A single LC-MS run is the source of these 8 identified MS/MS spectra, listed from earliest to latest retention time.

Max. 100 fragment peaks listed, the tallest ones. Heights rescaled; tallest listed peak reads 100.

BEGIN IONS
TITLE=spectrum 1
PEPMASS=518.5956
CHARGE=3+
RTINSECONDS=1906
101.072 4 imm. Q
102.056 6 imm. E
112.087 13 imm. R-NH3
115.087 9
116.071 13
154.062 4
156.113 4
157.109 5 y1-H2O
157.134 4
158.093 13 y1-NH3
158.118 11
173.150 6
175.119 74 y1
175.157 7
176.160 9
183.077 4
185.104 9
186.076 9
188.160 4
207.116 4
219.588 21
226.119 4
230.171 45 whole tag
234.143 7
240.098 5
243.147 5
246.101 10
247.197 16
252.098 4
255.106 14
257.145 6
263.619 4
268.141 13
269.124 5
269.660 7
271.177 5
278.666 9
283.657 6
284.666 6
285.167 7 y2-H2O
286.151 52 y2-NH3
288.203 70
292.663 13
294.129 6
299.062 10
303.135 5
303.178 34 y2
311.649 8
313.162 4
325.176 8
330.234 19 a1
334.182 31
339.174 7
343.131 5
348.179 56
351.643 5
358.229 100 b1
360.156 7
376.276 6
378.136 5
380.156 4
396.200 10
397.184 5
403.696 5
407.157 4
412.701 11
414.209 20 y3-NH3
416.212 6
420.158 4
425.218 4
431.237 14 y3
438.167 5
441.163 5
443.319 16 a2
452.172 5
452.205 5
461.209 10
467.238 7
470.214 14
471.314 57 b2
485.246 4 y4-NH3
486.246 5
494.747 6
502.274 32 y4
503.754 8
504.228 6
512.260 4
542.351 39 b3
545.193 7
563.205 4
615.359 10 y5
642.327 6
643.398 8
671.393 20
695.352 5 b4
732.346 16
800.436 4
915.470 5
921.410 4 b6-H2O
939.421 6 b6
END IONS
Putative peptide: [TMT6plex]-QLAEEDLAQQR and an aluminium ion in place of three protons (+23.958 Da), position not fixed by the fragments (prob. 90%)

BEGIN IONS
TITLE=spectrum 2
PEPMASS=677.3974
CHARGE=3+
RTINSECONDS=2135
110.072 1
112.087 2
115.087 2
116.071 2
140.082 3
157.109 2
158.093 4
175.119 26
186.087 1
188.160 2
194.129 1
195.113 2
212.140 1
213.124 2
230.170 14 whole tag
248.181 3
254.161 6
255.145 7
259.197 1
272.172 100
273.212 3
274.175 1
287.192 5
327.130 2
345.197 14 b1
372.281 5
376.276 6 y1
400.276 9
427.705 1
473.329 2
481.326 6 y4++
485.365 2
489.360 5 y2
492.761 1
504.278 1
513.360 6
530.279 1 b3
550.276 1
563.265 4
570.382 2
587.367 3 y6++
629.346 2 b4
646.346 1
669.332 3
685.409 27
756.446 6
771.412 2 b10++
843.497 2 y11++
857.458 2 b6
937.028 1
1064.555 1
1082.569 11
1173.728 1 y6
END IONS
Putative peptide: [TMT6plex]-N[Deamidated]GQVVEPDK[TMT6plex]DLK[TMT6plex] (prob. 90%)
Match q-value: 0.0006

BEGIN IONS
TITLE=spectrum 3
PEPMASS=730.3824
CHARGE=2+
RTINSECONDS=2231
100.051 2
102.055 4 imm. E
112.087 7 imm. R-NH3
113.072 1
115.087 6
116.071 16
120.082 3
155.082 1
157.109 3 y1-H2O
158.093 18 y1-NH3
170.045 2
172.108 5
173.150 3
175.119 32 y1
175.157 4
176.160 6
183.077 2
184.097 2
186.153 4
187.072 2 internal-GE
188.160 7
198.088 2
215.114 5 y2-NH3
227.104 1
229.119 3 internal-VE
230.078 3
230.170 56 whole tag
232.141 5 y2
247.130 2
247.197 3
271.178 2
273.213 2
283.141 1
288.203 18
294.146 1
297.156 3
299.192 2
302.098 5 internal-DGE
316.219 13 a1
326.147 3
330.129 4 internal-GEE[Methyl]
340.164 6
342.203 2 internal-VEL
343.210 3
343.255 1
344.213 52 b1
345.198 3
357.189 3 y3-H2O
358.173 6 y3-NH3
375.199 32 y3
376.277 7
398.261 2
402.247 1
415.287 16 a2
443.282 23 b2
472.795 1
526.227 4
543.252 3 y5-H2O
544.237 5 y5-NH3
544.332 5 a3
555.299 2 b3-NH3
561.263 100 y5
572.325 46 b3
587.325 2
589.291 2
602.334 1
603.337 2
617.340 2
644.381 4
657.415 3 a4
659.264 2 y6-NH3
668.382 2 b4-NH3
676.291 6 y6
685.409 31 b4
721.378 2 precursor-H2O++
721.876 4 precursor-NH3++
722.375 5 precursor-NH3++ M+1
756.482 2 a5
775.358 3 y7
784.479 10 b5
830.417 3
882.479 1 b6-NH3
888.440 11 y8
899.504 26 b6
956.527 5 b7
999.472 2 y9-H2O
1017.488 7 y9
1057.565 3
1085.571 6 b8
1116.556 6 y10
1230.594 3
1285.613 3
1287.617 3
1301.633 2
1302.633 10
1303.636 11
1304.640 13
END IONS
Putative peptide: [TMT6plex]-NVELVDGEE[Methyl]GR (prob. 90%)
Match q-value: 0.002

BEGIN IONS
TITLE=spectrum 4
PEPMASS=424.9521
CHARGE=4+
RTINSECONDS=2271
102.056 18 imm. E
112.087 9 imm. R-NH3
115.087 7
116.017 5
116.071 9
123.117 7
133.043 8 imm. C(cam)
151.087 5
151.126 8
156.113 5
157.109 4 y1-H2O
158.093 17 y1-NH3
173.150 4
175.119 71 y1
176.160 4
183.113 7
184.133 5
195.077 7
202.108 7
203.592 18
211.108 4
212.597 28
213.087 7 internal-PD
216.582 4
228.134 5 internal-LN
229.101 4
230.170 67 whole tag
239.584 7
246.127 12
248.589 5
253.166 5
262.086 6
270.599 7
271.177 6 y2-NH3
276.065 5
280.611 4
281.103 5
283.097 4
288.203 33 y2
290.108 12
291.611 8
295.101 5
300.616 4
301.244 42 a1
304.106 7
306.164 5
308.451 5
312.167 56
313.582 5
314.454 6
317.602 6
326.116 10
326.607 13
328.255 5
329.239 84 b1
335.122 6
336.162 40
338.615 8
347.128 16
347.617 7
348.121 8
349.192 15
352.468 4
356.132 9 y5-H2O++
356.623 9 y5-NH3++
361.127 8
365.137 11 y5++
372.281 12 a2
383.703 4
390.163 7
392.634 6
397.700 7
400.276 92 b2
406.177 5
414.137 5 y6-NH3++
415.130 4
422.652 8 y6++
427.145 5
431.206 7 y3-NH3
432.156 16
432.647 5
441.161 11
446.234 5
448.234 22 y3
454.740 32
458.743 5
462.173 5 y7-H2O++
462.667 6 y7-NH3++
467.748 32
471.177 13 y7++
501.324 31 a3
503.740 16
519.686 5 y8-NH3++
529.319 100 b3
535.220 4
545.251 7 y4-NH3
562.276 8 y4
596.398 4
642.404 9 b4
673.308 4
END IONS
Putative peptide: [TMT6plex]-VAELNPDENC[Carbamidomethyl]IR and a calcium ion in place of two protons (+37.947 Da), position not fixed by the fragments (prob. 90%)

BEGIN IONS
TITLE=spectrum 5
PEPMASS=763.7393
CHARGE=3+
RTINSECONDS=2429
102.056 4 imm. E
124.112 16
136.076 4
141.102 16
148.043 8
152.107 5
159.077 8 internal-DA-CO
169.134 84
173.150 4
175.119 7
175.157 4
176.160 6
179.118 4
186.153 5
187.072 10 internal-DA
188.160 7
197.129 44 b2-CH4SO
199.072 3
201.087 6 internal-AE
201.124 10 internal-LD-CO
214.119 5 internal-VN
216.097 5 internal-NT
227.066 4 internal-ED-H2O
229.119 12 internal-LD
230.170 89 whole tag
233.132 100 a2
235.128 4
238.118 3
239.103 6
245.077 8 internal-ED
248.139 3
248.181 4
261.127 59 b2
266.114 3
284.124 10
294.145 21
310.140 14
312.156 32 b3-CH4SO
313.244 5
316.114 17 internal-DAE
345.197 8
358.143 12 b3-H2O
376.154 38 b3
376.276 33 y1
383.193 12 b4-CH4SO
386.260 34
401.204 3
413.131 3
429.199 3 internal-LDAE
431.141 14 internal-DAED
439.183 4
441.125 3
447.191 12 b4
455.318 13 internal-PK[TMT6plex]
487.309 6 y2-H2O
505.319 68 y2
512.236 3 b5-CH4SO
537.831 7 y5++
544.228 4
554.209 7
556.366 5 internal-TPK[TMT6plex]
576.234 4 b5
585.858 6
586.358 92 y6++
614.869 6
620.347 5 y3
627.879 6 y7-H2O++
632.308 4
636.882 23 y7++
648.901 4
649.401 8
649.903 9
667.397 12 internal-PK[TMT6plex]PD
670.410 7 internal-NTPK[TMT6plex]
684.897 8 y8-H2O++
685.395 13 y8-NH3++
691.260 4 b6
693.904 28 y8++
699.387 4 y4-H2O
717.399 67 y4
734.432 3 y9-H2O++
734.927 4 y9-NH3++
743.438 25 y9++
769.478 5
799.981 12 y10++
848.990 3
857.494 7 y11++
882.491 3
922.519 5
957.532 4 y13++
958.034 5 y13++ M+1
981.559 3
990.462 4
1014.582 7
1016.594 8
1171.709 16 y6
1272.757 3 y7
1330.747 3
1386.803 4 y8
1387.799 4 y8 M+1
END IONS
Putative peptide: M[Oxidation]LDAEDIVNTPK[TMT6plex]PDEK[TMT6plex] (prob. 99%)
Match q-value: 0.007

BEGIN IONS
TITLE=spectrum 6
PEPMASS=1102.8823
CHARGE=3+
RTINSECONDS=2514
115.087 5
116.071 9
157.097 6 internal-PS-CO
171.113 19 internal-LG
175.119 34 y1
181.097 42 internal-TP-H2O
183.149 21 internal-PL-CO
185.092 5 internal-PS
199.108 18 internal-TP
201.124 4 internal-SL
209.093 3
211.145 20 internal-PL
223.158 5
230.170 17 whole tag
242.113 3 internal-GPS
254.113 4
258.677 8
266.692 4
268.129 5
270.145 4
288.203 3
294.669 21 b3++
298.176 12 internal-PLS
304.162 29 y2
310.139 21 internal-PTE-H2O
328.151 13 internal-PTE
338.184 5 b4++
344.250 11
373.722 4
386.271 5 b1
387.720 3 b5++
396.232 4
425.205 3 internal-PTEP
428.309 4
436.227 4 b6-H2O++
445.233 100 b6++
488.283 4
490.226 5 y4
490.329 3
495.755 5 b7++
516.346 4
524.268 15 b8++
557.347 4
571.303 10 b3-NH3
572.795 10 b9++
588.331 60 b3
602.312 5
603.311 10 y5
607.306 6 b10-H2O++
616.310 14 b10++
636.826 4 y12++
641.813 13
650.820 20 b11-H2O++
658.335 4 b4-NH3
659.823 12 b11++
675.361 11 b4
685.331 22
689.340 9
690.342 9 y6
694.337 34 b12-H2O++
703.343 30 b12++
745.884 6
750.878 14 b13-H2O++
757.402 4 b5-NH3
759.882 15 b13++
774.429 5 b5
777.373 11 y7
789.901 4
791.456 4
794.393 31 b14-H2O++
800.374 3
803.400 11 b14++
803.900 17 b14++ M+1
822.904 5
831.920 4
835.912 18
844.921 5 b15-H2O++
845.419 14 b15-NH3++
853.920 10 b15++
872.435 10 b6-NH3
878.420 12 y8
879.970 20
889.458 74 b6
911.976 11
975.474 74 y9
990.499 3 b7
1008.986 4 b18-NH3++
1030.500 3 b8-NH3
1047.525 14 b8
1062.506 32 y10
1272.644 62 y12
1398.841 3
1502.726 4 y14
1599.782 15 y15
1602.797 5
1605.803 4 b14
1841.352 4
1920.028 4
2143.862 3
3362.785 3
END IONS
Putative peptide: [TMT6plex]-RSN[Deamidated]SVDTGPSSSLSTPTEPLSPTSSLGEER with an M+1 precursor (prob. 90%)

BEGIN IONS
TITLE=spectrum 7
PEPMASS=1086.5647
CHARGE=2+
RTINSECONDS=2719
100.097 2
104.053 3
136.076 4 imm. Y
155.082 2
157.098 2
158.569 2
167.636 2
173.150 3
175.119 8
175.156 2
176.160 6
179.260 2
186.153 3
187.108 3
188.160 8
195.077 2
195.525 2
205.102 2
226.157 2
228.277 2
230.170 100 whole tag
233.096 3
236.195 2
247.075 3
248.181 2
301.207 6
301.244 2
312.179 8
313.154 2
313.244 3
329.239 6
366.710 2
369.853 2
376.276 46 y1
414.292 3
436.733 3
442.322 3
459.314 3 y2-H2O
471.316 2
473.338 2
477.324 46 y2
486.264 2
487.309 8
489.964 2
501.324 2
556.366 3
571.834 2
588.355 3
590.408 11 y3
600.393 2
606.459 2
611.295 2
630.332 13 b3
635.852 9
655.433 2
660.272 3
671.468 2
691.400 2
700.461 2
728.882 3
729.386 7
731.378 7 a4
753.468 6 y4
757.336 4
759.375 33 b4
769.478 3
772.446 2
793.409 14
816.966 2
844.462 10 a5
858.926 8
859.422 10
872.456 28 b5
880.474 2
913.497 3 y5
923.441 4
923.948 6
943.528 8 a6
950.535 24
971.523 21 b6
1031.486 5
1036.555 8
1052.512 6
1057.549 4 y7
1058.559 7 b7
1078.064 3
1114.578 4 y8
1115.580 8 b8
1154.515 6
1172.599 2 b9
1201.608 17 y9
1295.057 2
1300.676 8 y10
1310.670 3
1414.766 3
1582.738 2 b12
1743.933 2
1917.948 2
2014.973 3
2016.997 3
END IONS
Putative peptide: [TMT6plex]-GDK[Succinyl]ELVSGGSC[Carbamidomethyl]YITK[TMT6plex] (prob. 90%)
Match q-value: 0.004

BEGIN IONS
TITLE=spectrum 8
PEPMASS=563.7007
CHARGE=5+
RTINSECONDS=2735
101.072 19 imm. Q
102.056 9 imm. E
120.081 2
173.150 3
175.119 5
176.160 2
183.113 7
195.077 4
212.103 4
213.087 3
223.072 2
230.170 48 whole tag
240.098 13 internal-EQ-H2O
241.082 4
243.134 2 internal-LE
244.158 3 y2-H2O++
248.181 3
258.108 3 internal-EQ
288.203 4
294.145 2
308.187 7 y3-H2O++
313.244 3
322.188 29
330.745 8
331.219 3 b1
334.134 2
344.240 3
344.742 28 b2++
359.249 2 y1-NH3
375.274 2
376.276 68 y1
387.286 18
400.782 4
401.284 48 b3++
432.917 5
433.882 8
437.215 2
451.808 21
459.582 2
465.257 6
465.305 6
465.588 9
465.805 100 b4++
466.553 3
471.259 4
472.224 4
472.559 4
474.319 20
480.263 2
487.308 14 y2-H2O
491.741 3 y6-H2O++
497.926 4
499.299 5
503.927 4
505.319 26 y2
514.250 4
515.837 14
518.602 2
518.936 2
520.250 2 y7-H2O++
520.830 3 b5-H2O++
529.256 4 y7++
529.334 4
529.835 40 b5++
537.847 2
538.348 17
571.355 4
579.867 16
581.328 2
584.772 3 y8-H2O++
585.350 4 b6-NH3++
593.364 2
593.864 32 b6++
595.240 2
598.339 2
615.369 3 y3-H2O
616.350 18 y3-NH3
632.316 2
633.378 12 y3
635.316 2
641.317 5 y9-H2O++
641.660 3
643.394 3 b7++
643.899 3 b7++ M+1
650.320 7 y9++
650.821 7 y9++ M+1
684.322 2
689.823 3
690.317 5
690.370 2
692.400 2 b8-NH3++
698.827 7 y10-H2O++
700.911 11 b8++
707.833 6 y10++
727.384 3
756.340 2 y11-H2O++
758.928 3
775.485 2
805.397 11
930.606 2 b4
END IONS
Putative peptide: [TMT6plex]-TK[TMT6plex]LEQQVDDLEGSLEQEK[TMT6plex], carrying a potassium ion in place of a proton (+37.956 Da) at an undetermined site (prob. 90%)

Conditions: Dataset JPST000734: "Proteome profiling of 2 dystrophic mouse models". Species: Mus musculus. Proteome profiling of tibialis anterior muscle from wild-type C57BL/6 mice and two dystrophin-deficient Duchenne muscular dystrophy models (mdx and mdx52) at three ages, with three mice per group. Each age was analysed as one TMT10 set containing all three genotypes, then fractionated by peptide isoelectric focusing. Protein cleavage by trypsin. Spectra from Q Exactive, fragmentation method HCD.